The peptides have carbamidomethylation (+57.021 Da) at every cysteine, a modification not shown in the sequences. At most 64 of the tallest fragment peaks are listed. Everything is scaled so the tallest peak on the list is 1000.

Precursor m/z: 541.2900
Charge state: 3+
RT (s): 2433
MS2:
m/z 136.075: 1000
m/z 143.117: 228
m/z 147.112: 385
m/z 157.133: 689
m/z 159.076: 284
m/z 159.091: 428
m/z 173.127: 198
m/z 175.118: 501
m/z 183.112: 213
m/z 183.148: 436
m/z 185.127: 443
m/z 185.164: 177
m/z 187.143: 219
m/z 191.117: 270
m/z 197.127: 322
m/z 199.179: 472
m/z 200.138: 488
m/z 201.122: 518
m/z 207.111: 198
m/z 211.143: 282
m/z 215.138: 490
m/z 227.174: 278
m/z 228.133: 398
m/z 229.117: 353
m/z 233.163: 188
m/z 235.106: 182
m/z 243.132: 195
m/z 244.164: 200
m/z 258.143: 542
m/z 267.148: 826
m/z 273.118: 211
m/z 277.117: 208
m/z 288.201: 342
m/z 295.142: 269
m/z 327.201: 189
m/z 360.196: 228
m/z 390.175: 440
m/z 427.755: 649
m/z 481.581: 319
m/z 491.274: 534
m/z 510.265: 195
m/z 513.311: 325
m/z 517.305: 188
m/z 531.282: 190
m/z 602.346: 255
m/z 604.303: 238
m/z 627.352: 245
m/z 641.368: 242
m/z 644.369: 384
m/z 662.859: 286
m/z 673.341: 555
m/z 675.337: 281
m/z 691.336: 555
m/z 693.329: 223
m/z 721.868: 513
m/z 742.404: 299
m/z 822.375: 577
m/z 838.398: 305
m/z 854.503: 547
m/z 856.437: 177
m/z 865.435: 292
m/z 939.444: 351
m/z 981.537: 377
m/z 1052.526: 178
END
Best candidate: SANIALLTYADGEKR
ID confidence: 90%
Mods: none | Formula: C70H116N20O24 | Monoisotopic mass: 1620.8471 Da | Share of listed intensity explained: 15% | Backbone bonds with an ion: 8 of 14 | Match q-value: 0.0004 | Precursor neutral mass: 1620.848 Da
Annotated peaks: Y immonium = 136.08 | b2 = 159.08 | y1 = 175.12 | b3 = 273.12 | y5 = 604.30 | y6 = 675.34 | y7 = 838.40 | y8 = 939.44 | y9 = 1052.53

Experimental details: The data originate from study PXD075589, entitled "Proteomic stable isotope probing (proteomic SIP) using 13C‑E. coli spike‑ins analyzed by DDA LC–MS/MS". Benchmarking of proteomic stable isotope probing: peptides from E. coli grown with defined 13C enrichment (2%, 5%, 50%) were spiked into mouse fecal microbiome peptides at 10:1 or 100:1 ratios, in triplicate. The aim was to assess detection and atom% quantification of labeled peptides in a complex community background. Sample conditions: organism: mouse gut microbiome with Escherichia coli spike-in; material: feces peptides spiked with E. coli peptides; treatment: 13C-labeled E. coli peptide spike-in; dose: 50 atom% 13C. Proteins were digested with trypsin. Acquisition: HCD on Orbitrap Fusion.